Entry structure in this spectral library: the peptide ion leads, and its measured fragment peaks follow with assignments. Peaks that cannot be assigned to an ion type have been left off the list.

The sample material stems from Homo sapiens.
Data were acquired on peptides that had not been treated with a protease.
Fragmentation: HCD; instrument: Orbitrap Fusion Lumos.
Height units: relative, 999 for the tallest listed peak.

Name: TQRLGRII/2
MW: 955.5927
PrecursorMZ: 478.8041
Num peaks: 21
132.102 201 y1
213.087 109 b2-NH3
230.114 377 b2
245.186 152 y2
348.201 377 b6-NH3++
356.714 999 b6++
364.251 123 y6++
369.188 106 b3-NH3
386.215 226 b3
404.744 144 b7-NH3++
413.256 220 b7++
419.767 151 y7-NH3++
428.281 173 y7++
458.310 397 y4
469.799 209 p-H2O++
470.292 556 p-NH3++
571.393 775 y5
695.396 696 b6-NH3
710.468 839 y6-NH3
808.479 330 b7-NH3
838.526 129 y7-NH3
Certainty: very high, 99%

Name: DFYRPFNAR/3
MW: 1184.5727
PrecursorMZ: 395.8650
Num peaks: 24
112.087 24 immonium R-NH3
120.081 289 immonium F
136.076 132 immonium Y
158.092 32 y1-NH3
175.119 109 y1
229.130 16 y2-NH3
235.108 546 a2
245.092 17 b2-H2O
246.156 40 y2
263.103 17 b2
302.664 56 y5++
320.171 96 internal-YR
343.172 40 y3-NH3
359.173 16 internal-PFN
360.199 75 y3
372.201 48 y6-NH3++
380.714 161 y6++
453.733 40 y7-NH3++
462.246 999 y7++
507.269 56 y4
535.781 84 y8++
587.294 38 y5-NH3
604.320 439 y5
743.394 23 y6-NH3
Certainty: very high, 99%